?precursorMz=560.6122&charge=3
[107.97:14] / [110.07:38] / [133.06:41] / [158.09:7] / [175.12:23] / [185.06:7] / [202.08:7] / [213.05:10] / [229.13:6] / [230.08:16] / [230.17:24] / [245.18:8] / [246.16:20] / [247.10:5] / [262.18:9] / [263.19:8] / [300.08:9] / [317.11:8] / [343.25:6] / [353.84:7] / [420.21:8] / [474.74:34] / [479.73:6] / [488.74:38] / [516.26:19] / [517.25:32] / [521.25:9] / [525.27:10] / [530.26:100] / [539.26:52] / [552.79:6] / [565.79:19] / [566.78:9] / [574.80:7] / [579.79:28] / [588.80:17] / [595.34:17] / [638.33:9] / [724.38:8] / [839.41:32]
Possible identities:
1) [TMT6plex]-LHDEDHTVVASNN, probability 99%
Modified residues: a TMT 6/10/11-plex tag on the N-terminus
Mass error: +2.0 ppm
Share of listed intensity explained: 63%
Backbone bonds with an ion: 10 of 12
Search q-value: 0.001
Taxon: Mus musculus
Peptide ends: one end was not made by the enzyme
Peak assignments:
b7-H2O 2+: 530.26
b7 2+: 539.26
y1: 133.06
b6 2+: 488.74
imm H: 110.07
b5: 839.41
b8-H2O 2+: 579.79
tag ion: 230.17
b3: 595.34
b8 2+: 588.80
y2-NH3: 230.08
b9 2+: 638.33
y3-NH3: 317.11
b5 2+: 420.21
b4: 724.38
int. SN: 202.08
b1: 343.25
b6-H2O 2+: 479.73
y2: 247.10

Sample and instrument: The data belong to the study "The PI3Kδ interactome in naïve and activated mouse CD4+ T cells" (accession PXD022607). Species of origin: Mus musculus. Recorded for this sample: material: CD4+ T cell blasts; extract: streptavidin affinity purification; mixed: p110δ-AviTag vs control pull-down, unstimulated vs TCR-stimulated. Digest: trypsin. The peptide ions were fragmented by HCD; the mass spectrometer was Q Exactive Plus.